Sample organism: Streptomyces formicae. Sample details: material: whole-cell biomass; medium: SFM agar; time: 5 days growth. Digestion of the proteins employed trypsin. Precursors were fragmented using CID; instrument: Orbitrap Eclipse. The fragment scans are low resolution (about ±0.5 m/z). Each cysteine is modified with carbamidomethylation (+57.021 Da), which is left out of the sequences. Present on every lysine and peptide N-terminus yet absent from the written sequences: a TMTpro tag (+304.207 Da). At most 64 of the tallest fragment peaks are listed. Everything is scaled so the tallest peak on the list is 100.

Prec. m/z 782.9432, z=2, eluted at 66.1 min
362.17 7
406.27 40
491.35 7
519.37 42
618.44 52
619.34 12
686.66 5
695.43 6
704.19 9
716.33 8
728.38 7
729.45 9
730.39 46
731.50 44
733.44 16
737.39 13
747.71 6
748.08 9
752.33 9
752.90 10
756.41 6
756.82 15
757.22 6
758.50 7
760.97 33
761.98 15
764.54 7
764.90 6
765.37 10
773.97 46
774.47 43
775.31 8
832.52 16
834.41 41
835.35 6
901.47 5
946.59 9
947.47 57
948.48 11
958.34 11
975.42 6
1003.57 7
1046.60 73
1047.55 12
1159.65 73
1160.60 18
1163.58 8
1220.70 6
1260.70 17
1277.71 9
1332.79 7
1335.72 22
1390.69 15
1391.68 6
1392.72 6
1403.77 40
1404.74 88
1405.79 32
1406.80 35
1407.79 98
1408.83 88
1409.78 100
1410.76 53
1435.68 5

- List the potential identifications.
  TIVLTNGCGGLR, probability 0.99

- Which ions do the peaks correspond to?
  619.34 = y6 | 733.44 = y7 | 834.41 = y8 | 947.47 = y9 | 1046.60 = y10 | 1159.65 = y11 | 406.27 = b1 | 519.37 = b2 | 618.44 = b3 | 832.52 = b5 | 946.59 = b6 | 1003.57 = b7 | 1163.58 = b8 | 1220.70 = b9 | 1277.71 = b10 | 1390.69 = b11 | 716.33 = y7-NH3 | 1260.70 = b10-NH3 | 491.35 = a2 | 773.97 = precursor-H2O++ | 835.35 = y8 13C | 948.48 = y9 13C | 1047.55 = y10 13C | 1160.60 = y11 13C | 1391.68 = b11 13C

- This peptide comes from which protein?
  Purine nucleoside phosphorylase (KY5_5050c, A0A291QES9), residues 120 to 131.

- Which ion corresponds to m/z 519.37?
  At m/z 519.37: b2, corresponding to the first 2 residues (TI), charge 1+.

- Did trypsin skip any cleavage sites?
  None were missed.